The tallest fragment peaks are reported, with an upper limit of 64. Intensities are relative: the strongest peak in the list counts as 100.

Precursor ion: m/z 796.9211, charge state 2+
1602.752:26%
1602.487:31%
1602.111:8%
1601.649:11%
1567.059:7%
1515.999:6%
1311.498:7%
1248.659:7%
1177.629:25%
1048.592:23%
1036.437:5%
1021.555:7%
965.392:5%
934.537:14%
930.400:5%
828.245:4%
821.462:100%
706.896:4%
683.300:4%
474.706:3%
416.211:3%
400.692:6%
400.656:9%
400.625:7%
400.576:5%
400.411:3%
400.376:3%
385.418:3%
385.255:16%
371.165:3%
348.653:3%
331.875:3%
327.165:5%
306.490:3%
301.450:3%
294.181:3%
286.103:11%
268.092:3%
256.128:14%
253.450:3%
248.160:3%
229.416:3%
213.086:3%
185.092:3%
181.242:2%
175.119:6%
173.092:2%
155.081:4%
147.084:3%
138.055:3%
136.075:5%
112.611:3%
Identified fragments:
155.081 → b2-H2O
173.092 → b2
175.119 → y1
256.128 → b3-H2O
327.165 → b4-H2O
385.255 → y3
416.211 → b5
821.462 → y7
934.537 → y8
1048.592 → y9
1177.629 → y10
1248.659 → y11
Candidate: ATTAAENLPTTHPIR 99%
Formula: C68H113N21O23; Theoretical neutral mass: 1591.8318 Da; Intensity explained: 49%; Cleavages seen: 8 of 14; Measured neutral mass: 1591.828 Da; Stretches of unproven order: A1-T2, T3-A4, P9-H12, P13-I14

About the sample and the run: Source species: Schistosoma mansoni. Experimental condition: material: esophageal fragment of adult worm; time: adult, 45 days after mouse infection. The peptides come from proteins digested with trypsin. Acquisition instrument: Q Exactive HF.